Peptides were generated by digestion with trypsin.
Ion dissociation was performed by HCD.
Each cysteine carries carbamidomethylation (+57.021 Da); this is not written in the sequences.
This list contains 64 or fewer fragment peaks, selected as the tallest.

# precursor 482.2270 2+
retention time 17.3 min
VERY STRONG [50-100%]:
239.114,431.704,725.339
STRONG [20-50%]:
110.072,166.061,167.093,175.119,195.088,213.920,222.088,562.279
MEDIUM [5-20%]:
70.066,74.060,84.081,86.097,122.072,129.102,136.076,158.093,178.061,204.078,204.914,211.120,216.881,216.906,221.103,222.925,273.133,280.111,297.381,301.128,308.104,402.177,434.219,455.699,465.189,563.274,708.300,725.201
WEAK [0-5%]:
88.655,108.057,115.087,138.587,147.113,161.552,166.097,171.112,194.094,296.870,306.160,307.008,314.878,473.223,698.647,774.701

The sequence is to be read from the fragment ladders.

Converting the precursor at m/z 482.2270 (2+) to neutral mass gives 962.439 Da.

y series, read from the C-terminus, beginning at water plus a proton (19.018):
y1 175.119: +156.101 = R
y2 306.160: +131.041 = M
y3 434.219: +128.059 = Q
y4 562.279: +128.060 = Q
y5 725.339: +163.060 = Y
The last y ion falls 238.11 short of MH+, which corresponds to a gap (could be H + T, in either order)

b series (read from the N-terminus; start 1.007, a proton):
b2 239.114: +238.107 = a gap (could be H + T, in either order)
b3 402.177: +163.063 = Y

Partial sequence: {238.107}YQQMR.

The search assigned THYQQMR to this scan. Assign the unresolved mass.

TH accounts for the 238.107 gap (calc. 238.107).
Peptide mass: 962.439 Da (calculated).

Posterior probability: 0.99
Ion assignments: y1 = 175.119, y2 = 306.160, y3 = 434.219, y4 = 562.279, y5 = 725.339, y6++ = 431.704, b2 = 239.114, b3 = 402.177, y1-NH3 = 158.093, y4-NH3++ = 273.133, b2-H2O = 221.103, a1 = 74.060, a2 = 211.120, precursor-H2O++ = 473.223, HY internal = 301.128, immonium H = 110.072, immonium Y = 136.076